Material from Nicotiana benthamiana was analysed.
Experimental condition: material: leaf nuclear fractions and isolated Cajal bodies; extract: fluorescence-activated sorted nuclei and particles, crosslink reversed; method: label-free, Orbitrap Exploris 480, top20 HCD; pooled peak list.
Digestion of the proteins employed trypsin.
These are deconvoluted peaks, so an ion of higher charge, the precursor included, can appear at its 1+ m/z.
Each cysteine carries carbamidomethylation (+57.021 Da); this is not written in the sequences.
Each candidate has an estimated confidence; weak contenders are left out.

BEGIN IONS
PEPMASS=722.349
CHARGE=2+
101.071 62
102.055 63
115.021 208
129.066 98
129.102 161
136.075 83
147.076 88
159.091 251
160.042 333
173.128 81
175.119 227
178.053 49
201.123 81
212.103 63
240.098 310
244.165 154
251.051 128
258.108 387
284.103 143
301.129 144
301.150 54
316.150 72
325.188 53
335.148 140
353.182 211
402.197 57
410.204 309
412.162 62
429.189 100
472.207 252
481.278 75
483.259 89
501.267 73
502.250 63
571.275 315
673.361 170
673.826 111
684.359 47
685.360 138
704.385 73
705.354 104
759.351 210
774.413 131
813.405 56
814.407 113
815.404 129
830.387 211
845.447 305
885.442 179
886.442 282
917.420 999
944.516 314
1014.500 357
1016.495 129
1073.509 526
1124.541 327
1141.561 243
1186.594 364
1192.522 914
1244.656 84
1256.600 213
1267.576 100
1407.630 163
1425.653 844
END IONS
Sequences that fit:
1. EQLGVSAGAEEEPK [0.99]
Mods: none | Matched intensity: 33% | Bond coverage: 9 of 13 | Precursor neutral mass: 1442.683 Da | Stretches of unproven order: E1-Q2, G8-A9, P13-K14
Identified fragments:
- imm(Q), 101.071
- a1, 102.055
- y1-H2O, 129.102
- b2-H2O, 240.098
- y2, 244.165
- b2, 258.108
- b3-H2O, 353.182
- b4-H2O, 410.204
- y4, 502.250
- y7, 759.351
- b9, 813.405
- y8, 830.387
- y9, 917.420
- y10, 1016.495
- y11, 1073.509
- y12, 1186.594